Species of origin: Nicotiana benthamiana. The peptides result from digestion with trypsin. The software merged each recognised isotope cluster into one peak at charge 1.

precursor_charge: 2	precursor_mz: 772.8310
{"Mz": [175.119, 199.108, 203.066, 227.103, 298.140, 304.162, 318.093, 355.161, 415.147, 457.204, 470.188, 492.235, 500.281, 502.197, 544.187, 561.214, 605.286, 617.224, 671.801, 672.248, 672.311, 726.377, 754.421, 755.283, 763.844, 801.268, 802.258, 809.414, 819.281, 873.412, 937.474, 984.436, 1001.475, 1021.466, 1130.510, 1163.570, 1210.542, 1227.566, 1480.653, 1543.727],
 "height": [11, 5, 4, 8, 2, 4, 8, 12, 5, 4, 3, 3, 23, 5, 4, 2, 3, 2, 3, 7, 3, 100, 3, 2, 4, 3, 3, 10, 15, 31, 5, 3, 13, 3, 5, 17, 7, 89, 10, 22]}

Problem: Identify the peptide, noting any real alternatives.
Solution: SDDPEQM[Oxidation]PEPVER (99%)

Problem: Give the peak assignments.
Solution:
175.119: y1
199.108: PE-28 internal
203.066: b2
227.103: PE internal
304.162: y2
318.093: b3
355.161: PEQ internal
415.147: b4
470.188: DPEQ internal
492.235: y8-18(2+)
500.281: y4
502.197: PEQM[Oxidation] internal
544.187: b5
605.286: y10-18(2+)
671.801: y11(2+)
672.248: b6
726.377: y6
755.283: b7-64
801.268: b7-18
802.258: b7-17
809.414: y7-64
819.281: b7
873.412: y7
937.474: y8-64
984.436: y8-17
1001.475: y8
1130.510: y9
1163.570: y10-64
1210.542: y10-17
1227.566: y10

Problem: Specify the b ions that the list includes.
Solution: b2, b3, b4, b5, b6 and b7.

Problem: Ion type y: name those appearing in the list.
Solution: y1, y2, y4, y6, y7, y8, y9, y10 and y11.